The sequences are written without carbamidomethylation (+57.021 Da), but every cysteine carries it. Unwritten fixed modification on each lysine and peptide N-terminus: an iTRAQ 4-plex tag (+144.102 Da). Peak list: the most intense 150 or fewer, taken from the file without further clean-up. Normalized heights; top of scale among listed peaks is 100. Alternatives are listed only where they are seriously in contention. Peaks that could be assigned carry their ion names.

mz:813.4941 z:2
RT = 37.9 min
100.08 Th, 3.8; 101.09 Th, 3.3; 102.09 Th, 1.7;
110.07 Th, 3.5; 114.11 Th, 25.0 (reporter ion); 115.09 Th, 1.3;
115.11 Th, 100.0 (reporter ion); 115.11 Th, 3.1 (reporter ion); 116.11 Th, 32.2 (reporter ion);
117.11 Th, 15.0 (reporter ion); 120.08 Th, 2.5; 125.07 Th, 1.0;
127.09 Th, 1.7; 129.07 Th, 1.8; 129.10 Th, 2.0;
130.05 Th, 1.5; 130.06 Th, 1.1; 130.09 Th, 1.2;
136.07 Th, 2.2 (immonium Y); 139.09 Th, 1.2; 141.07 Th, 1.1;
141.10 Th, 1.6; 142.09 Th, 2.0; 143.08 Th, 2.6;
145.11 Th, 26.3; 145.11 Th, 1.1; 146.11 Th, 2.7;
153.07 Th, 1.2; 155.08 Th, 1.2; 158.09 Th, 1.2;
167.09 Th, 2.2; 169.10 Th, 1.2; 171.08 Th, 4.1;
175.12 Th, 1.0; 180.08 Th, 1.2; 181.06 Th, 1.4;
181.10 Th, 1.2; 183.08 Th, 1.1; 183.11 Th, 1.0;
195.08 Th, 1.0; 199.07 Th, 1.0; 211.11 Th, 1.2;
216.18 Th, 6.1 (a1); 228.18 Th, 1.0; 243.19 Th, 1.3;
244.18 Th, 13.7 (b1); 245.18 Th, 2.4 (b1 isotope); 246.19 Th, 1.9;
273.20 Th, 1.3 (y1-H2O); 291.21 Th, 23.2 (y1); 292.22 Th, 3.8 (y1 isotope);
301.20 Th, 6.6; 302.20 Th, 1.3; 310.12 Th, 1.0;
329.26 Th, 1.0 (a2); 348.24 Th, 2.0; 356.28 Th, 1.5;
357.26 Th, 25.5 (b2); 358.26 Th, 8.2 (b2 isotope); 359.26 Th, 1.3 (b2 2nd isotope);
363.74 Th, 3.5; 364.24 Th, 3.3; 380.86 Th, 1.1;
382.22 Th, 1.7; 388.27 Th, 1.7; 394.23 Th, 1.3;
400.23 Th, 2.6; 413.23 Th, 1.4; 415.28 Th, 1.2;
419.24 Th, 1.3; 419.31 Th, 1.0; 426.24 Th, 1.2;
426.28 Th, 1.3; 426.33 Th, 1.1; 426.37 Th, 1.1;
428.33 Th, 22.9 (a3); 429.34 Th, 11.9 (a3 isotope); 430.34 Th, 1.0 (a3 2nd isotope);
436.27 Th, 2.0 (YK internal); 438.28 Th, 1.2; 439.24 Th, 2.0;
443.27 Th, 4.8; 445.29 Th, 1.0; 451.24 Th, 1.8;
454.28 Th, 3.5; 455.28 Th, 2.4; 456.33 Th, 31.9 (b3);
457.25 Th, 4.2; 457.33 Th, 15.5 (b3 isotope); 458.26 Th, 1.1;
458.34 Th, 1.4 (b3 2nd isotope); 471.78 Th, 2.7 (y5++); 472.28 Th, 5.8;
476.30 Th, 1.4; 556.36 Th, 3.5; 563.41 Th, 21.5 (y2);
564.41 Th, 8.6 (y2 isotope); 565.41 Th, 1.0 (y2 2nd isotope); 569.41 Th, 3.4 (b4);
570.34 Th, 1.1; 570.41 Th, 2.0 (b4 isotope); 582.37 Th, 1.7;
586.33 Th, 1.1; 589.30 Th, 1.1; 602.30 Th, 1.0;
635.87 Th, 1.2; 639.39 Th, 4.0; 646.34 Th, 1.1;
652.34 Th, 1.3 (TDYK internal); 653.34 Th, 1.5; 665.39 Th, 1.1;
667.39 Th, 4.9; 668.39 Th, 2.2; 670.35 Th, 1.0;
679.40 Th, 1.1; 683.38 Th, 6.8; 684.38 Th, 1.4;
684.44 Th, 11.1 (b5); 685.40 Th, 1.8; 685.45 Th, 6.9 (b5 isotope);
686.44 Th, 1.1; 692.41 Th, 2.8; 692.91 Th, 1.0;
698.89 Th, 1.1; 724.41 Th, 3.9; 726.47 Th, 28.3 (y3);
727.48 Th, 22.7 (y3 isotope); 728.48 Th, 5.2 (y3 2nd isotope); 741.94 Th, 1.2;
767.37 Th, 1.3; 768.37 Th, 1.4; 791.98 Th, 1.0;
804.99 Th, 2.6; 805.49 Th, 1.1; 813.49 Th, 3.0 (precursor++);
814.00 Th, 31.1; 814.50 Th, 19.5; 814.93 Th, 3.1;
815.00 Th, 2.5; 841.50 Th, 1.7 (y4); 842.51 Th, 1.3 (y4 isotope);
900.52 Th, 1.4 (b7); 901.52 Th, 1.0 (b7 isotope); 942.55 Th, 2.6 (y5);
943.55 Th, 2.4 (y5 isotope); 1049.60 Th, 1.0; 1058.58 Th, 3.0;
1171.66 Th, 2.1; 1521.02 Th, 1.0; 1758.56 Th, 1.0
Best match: VLVLDTDYKK
Confidence: 99%
Mods: only the fixed ones
Formula: C67[13C]9H128N15[15N]3O20
Calculated monoisotopic mass: 1624.9765 Da
Intensity explained: 63%
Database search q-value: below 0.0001
Protein match: Beta-lactoglobulin (LGB, P02754)
Taxon: Bos taurus
Neutral mass: 1624.974 Da

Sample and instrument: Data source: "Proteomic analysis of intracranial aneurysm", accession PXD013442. Sample organism: Homo sapiens. Experimental condition: material: brain vessel tissue; groups in itraq mix: control and three intracranial aneurysm subgroups (pooled). The sample was digested using trypsin. The peptide ions were fragmented by HCD; the mass spectrometer was LTQ Orbitrap.